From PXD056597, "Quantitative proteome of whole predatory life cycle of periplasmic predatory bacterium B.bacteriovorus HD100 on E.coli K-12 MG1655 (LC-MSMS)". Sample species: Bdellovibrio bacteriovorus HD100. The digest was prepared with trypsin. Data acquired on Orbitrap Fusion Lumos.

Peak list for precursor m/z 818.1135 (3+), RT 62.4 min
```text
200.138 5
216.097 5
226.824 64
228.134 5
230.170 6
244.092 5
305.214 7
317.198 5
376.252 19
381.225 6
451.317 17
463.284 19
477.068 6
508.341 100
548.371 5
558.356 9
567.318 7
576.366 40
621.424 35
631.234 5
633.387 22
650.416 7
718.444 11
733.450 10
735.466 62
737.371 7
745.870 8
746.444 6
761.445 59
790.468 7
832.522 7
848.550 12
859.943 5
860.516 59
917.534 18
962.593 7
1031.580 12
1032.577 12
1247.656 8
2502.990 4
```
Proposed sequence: (tmtpro)-ASIGQVGNTDNENINLGK(tmtpro)
Conf.: very strong
Molecular formula: C91[13C]14H176N26[15N]4O36
Theoretical neutral mass: 2451.3215 Da
Backbone bonds with an ion: 15 of 17
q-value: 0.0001
From protein: Large ribosomal subunit protein uL2 (rplB, Q6MJ17)
Position in protein: 190-207
Taxon: Bdellovibrio bacteriovorus
Observed mass: 2451.319 Da
Order not fixed by the main ion series: T9-D10, N11-E12
Ions assigned:
- 200.138: internal QV-CO
- 216.097: internal NT
- 228.134: internal QV
- 244.092: internal NE
- 305.214: tag ion
- 376.252: b(1)
- 451.317: y(1)
- 463.284: b(2)
- 508.341: y(2)
- 548.371: a(3)
- 558.356: b(3)-H2O
- 576.366: b(3)
- 621.424: y(3)
- 633.387: b(4)
- 718.444: y(4)-NH3
- 733.450: a(5)
- 735.466: y(4)
- 761.445: b(5)
- 832.522: a(6)
- 848.550: y(5)
- 860.516: b(6)
- 917.534: b(7)
- 962.593: y(6)
- 1031.580: b(8)
- 1032.577: b(8) isotope
- 1247.656: b(10)